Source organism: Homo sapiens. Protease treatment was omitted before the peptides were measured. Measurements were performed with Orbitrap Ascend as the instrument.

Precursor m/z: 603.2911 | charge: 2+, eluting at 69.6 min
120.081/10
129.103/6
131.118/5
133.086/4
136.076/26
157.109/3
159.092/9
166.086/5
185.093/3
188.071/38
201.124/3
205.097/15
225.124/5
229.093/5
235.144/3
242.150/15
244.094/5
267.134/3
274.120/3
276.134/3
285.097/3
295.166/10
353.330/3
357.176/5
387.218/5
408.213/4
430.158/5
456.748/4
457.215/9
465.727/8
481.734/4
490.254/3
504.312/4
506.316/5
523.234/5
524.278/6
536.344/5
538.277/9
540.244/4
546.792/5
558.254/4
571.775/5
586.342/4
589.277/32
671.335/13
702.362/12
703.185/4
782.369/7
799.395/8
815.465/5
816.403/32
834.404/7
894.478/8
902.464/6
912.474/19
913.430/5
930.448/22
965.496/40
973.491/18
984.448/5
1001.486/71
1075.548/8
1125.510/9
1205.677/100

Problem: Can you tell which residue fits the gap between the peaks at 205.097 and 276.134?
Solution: Taking the difference yields 71.037, in agreement with alanine (A), residue mass 71.037.

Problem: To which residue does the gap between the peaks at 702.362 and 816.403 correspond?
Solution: Here the gap is 114.041, a match for asparagine (N) with its residue mass of 114.043.

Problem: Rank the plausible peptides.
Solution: RMVSDINNAW (confidence 0.99)

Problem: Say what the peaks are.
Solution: Imm-W (159.092), y1 (205.097), y2 (276.134), b3 (387.218), b8(2+) (465.727), b5 (589.277), b6 (702.362), b7 (816.403), b8 (930.448), a9 (973.491), b9 (1001.486)

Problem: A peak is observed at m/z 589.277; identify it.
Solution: The identity of the m/z 589.277 peak is b5: the first 5 residues (RMVSD), charge 1+.

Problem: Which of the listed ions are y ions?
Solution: y1 and y2.